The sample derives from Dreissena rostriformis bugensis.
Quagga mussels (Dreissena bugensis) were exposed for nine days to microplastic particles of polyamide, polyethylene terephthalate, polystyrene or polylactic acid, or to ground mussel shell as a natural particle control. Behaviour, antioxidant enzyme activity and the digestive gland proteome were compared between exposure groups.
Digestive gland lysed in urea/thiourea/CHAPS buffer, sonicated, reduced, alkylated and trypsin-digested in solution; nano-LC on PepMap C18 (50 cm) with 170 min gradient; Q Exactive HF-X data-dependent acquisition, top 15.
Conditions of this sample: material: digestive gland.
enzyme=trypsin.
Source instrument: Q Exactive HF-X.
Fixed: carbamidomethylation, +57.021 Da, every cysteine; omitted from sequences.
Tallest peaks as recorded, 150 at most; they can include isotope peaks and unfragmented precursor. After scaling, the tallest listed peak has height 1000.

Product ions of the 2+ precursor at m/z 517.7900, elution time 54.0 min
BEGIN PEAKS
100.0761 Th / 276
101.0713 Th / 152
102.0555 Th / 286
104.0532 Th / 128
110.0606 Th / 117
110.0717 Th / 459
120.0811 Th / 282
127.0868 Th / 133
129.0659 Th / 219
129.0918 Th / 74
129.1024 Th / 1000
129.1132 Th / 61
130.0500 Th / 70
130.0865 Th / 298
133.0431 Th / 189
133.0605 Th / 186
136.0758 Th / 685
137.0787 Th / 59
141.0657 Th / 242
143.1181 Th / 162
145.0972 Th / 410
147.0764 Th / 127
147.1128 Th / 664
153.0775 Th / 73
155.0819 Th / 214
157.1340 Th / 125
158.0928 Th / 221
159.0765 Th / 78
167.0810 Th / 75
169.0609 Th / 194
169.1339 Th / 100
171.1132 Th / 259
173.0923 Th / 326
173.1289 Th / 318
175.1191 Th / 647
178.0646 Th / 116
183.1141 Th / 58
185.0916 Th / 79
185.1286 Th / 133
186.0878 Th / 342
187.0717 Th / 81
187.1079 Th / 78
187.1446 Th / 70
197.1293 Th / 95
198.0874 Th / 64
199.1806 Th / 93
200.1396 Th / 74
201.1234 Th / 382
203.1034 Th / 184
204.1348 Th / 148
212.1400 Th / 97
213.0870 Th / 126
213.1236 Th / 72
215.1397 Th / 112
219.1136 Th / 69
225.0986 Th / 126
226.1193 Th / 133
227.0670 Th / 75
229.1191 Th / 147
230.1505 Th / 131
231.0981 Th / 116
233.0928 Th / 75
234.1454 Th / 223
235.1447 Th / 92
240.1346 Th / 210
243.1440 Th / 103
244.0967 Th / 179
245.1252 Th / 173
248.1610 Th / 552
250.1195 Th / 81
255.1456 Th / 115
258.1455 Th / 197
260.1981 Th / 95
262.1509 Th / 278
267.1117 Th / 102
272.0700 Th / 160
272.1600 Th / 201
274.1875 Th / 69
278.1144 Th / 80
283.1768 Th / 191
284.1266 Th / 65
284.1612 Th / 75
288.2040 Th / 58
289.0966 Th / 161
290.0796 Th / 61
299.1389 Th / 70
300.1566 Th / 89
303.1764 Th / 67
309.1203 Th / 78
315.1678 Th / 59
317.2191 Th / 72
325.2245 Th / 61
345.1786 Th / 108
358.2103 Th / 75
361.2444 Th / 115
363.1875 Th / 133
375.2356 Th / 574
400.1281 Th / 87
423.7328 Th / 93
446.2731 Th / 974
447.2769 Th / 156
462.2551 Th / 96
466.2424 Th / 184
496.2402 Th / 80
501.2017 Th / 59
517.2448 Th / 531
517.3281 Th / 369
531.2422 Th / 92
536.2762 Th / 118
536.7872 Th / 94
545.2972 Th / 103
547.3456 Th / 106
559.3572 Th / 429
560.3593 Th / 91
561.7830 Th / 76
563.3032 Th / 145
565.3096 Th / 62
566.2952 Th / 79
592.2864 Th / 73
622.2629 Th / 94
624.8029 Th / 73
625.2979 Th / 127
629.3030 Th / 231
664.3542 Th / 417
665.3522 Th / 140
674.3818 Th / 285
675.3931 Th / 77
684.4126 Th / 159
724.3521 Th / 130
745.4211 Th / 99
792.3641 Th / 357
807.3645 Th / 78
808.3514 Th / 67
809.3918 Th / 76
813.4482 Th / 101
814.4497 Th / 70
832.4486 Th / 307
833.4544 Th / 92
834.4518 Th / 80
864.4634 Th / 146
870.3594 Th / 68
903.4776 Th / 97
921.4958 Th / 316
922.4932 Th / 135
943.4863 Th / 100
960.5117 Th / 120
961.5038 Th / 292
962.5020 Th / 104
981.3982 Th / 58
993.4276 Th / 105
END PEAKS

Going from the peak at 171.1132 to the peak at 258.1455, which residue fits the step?
For a gap of 87.0323, the match is serine (S), with residue mass 87.0320.

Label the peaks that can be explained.
147.1128 y1 +K, 234.1454 y2 +S, 363.1875 y3 +E, 462.2551 y4 +V, 563.3032 y5 +T, 664.3542 y6 +T, 864.4634 y8 +SL, 921.4958 y9 +G, 171.1132 b2 +LG, 258.1455 b3 +S, 129.1024 y1-H2O, 130.0865 y1-NH3, 345.1786 y3-H2O, 545.2972 y5-H2O, 423.7328 y8-H2O²⁺, 903.4776 y9-H2O, 240.1346 b3-H2O, 143.1181 a2, 230.1505 a3, 102.0555 immonium E, 665.3522 y6 M+1, 922.4932 y9 M+1

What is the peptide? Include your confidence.
LGSLTTVESK (confidence 99%)
Looks chimeric with: ANYNKESADLALSR (3+), giving 175.1191 y1, 186.0878 b2, 262.1509 y2, 375.2356 y3, 446.2731 y4, 559.3572 y5, 674.3818 y6, 745.4211 y7, 807.3645 b7, 832.4486 y8, 993.4276 b9